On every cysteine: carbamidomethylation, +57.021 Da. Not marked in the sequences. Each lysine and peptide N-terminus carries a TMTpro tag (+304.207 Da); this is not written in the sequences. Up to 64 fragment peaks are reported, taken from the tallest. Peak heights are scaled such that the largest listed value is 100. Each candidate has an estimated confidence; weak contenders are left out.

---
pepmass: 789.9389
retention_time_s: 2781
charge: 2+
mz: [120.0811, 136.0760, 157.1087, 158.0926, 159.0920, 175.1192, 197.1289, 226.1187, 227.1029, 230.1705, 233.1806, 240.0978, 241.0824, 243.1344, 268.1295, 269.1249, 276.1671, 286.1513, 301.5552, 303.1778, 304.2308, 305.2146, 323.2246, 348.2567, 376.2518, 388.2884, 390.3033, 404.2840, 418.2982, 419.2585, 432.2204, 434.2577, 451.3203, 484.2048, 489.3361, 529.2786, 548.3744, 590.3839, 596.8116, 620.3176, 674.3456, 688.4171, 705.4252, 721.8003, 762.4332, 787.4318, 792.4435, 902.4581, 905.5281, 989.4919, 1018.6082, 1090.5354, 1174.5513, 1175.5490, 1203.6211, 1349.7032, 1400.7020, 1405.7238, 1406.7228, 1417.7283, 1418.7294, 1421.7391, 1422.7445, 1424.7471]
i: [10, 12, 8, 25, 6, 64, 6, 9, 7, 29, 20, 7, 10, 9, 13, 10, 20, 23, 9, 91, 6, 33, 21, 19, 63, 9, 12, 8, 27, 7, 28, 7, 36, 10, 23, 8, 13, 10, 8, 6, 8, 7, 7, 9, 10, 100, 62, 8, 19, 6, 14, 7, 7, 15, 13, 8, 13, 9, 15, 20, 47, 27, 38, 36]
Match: ALTSDILEEQR (prob. 99%)
Molecular formula: C61[13C]7H116N16[15N]2O24
Monoisotopic mass: 1577.8585 Da
Precursor mass error: +3.0 ppm
Intensity explained: 51%
Bonds covered: 10 of 10
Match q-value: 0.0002
Measured neutral mass: 1577.863 Da
Residues the ladder does not order: none
Peak identities: 787.4318 y6 | 303.1778 y2 | 175.1192 y1 | 376.2518 b1 | 792.4435 b5 | 305.2146 tag ion | 432.2204 y3 | 158.0926 y1-17 | 489.3361 b2 | 286.1513 y2-17 | 348.2567 a1 | 905.5281 b6 | 1018.6082 b7 | 1203.6211 y10 | 590.3839 b3 | 243.1344 int LE | 674.3456 y5 | 902.4581 y7 | 157.1087 y1-18 | 1090.5354 y9 | 989.4919 y8

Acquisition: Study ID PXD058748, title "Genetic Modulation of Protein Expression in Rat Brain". Origin (species): Rattus norvegicus. Sample conditions: material: whole brain. Protein digestion was performed with trypsin. Run on Orbitrap Fusion, fragmented with HCD.